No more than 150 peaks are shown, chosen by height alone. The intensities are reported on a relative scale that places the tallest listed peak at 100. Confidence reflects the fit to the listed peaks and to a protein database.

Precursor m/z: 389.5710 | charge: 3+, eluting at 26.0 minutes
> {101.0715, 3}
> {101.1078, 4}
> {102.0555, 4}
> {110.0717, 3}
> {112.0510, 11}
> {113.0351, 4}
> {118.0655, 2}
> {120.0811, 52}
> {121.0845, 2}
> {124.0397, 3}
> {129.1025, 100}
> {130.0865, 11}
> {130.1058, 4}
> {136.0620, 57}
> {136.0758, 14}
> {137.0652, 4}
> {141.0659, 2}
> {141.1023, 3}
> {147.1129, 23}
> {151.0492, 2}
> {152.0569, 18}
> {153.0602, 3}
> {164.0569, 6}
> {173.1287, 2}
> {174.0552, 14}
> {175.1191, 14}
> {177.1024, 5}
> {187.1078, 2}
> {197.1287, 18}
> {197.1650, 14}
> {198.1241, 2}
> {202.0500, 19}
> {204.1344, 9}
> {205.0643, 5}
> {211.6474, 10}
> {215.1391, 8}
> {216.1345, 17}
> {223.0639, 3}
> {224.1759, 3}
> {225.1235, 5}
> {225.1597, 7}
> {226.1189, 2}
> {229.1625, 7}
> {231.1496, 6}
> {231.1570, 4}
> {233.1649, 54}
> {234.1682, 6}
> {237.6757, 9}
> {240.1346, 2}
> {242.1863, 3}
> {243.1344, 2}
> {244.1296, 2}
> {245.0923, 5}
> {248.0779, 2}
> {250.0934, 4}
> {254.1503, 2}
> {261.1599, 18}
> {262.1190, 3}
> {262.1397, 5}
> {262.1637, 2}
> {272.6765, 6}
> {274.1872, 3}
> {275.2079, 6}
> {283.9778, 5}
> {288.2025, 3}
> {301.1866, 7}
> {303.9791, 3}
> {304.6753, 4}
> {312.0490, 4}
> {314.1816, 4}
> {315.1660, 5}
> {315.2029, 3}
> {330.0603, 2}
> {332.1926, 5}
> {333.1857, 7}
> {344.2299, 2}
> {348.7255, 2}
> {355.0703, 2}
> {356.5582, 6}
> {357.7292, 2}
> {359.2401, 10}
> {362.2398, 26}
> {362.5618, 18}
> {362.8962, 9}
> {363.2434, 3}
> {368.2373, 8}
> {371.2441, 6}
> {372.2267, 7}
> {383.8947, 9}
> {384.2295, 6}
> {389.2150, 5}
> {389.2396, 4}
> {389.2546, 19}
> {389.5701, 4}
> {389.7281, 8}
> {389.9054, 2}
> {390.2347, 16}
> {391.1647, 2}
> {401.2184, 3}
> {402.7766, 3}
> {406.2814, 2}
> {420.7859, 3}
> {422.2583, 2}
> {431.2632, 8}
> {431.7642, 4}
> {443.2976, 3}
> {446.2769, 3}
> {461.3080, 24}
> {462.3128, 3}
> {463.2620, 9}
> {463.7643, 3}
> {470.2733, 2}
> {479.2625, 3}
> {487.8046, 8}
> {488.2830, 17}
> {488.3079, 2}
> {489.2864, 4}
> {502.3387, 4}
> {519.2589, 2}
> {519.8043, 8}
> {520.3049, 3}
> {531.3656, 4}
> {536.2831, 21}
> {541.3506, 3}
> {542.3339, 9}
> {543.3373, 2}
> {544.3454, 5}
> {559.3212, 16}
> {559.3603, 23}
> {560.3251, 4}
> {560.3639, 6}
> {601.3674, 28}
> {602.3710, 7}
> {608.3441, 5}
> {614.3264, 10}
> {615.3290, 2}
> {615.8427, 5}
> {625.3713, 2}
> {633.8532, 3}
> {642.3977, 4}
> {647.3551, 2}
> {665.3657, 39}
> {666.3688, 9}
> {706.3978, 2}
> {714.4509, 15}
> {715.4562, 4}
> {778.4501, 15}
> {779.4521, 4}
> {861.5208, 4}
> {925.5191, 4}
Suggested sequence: KLFIGM[+15.9949]VSKK
Match confidence: near certain
Alternative assignments: nothing close
Modifications: oxidation on M6 | Theoretical neutral mass: 1165.6893 Da | Error: +1.6 ppm | Bonds covered: 9 of 9 | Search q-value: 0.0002 | Protein's organism: Mus musculus | Residues the ladder does not order: none
Ion assignments: 147.1129 y1, 275.2079 y2, 362.2398 y3, 461.3080 y4, 231.1570 y4++, 608.3441 y5, 304.6753 y5++, 665.3657 y6, 333.1857 y6++, 778.4501 y7, 925.5191 y8, 463.2620 y8++, 519.8043 y9++, 242.1863 b2, 502.3387 b4, 559.3603 b5, 706.3978 b6, 129.1025 y1-H2O, 130.0865 y1-NH3, 344.2299 y3-H2O, 443.2976 y4-H2O, 544.3454 y5-CH4SO, 272.6765 y5-CH4SO++, 601.3674 y6-CH4SO, 647.3551 y6-H2O, 301.1866 y6-CH4SO++, 714.4509 y7-CH4SO, 861.5208 y8-CH4SO, 431.2632 y8-CH4SO++, 487.8046 y9-CH4SO++, 224.1759 b2-H2O, 225.1597 b2-NH3, 371.2441 b3-H2O, 372.2267 b3-NH3, 541.3506 b5-H2O, 542.3339 b5-NH3, 642.3977 b6-CH4SO, 101.1078 a1, 531.3656 a5, 368.2373 precursor-CH4SO+++, 383.8947 precursor-NH3+++, 389.5701 precursor+++, 315.2029 internal-VSK, 391.1647 internal-GM[+15.9949]VS, 120.0811 Imm-F, 121.0845 Imm-F 13C, 130.1058 y1-H2O 13C, 363.2434 y3 13C, 384.2295 precursor-NH3+++ 13C, 389.9054 precursor+++ 13C, 431.7642 y8-CH4SO++ 13C, 462.3128 y4 13C, 463.7643 y8++ 13C, 488.3079 y9-CH4SO++ 13C, 520.3049 y9++ 13C, 543.3373 b5-NH3 13C, 560.3639 b5 13C, 602.3710 y6-CH4SO 13C, 666.3688 y6 13C, 715.4562 y7-CH4SO 13C, 779.4521 y7 13C

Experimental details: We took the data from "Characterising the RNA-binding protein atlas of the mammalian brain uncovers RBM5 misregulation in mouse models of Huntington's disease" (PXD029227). Taxon: Mus musculus. Sample details: material: brain hemisphere dissociated cells; genotype: wild type (R6/2 littermate); treatment: UV cross-linked (254 nm); extract: oligo(dT) pull-down of RNA-bound peptides; method: Q Exactive HF, C18 nanoLC, DDA. Proteins were subjected to digestion with trypsin. Fragment ions were generated by HCD.